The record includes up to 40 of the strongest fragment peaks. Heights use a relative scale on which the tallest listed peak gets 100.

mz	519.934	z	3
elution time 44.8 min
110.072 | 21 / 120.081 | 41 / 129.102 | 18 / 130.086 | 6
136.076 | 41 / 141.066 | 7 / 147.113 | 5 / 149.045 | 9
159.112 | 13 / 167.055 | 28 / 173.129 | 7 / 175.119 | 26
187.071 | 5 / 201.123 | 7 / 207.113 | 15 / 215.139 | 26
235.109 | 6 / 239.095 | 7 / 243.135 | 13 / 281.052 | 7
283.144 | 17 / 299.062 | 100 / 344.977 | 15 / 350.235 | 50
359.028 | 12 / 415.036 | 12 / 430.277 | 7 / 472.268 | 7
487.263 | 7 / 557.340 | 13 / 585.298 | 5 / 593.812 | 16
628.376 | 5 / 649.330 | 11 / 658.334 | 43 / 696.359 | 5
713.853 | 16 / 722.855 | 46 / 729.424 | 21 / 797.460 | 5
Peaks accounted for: 175.12 y1; 430.28 y4; 350.24 y6^2; 472.27 y8^2; 593.81 y10^2; 658.33 y11^2; 722.86 y12^2; 243.14 b2; 797.46 y7-NH3; 585.30 y10-NH3^2; 649.33 y11-H2O^2; 713.85 y12-H2O^2; 215.14 a2
Sequence: IEENEEDLRAALR (confidence 99%)
Elemental formula: C64H108N20O25 | Calculated monoisotopic mass: 1556.7794 Da | Matched intensity: 37% | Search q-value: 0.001 | Observed mass: 1556.780 Da | Order not fixed by the main ion series: N4-E5, E6-D7, L8-R9, A10-L12

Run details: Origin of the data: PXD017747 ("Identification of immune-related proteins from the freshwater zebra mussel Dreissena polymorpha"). Taxon: Dreissena polymorpha. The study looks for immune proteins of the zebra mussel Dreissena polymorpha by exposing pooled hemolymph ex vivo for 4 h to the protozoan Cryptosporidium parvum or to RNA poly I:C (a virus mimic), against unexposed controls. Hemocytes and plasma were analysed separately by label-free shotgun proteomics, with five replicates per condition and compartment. The enzyme used for digestion was trypsin. Measured on Q Exactive HF.